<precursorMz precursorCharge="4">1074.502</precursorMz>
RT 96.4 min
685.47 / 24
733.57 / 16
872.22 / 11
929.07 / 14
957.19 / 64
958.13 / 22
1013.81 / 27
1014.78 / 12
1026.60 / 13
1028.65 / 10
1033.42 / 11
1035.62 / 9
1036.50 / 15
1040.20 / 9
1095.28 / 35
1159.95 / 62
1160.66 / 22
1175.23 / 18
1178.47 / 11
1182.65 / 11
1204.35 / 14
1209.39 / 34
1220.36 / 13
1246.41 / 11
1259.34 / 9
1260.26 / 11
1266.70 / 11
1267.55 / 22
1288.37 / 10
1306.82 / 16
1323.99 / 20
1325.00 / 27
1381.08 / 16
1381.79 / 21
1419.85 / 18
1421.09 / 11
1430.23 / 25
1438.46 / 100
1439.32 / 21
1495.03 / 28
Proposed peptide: RENEGVSSGFDQINNNDVEYIGNYIRPADGEGN(+0.98)SFIFR isolated at M+1
Estimated probability: 30%
Other contenders: RENEGVSSGFDQINNN(+0.98)DVEYIGNYIRPADGEGNSFIFR isolated at M+1 25%; RENEGVSSGFDQIN(+0.98)NNDVEYIGN(+0.98)YIRPADGEGNSFIFR 5%; RENEGVSSGFDQINN(+0.98)NDVEYIGN(+0.98)YIRPADGEGNSFIFR 5%
Explained peaks (first sequence): y25^2 (1438.46) | y20^2 (1159.95) | y19^2 (1095.28) | b33^3 or y21^2 (1209.39) | y26^2 (1495.03) | b6 (685.47) | y22^2 (1267.55) | y31^3 (1175.23) | b13 (1419.85) | b12 (1306.82) | y16^2 (929.07) | y32^3 (1204.35) | b11 (1178.47) | y15^2 (872.22) | a10 (1035.62)

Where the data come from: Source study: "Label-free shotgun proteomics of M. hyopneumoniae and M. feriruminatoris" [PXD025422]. Species in the dataset: Mesomycoplasma hyopneumoniae 232 and Mycoplasma feriruminatoris. The sample: strain: 232; material: cells; medium: Hayflick medium without glucose with 0.5% sodium pyruvate; time: 48 h growth. The digesting enzyme was trypsin. Mass spectrometer LTQ Orbitrap Velos, fragmentation CID. Fragment m/z values are accurate only to about 0.5.